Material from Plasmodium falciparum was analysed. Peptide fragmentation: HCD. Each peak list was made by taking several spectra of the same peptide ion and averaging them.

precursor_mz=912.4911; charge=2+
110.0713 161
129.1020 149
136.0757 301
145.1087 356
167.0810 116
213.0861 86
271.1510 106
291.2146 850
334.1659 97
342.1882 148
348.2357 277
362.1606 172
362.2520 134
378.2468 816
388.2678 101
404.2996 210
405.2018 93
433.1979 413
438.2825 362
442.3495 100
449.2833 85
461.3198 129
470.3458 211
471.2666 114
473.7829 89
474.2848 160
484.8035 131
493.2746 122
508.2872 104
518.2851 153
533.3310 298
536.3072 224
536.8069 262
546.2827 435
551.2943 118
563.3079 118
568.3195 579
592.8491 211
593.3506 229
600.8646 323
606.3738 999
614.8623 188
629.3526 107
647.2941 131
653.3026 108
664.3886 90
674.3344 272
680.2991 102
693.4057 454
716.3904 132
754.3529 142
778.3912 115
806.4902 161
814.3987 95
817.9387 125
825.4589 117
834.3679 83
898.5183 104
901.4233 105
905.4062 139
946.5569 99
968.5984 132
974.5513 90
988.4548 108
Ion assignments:
y1: 291.2146
y2: 438.2825
y4: 606.3738
y5: 693.4057
y6: 806.4902
b2: 362.1606
b3: 433.1979
b4: 546.2827
b5: 674.3344
b6: 834.3679
b7: 905.4062
a2: 334.1659
a3: 405.2018
a4: 518.2851
tag ion: 145.1087
Best match: (+144.10)-GC(+57.02)ALQC(+57.02)AILSPAFK(+144.10) 0.99
Modifications: an iTRAQ 4-plex tag on the N-terminus, carbamidomethylation on C2, carbamidomethylation on C6 and an iTRAQ 4-plex tag on K14
Elemental formula: C75[13C]6H134N20[15N]2O21S2
Theoretical neutral mass: 1822.9677 Da
Share of listed intensity explained: 38%
Cleavages seen: 11 of 13
Order taken from the database: G1-C2, P11-A12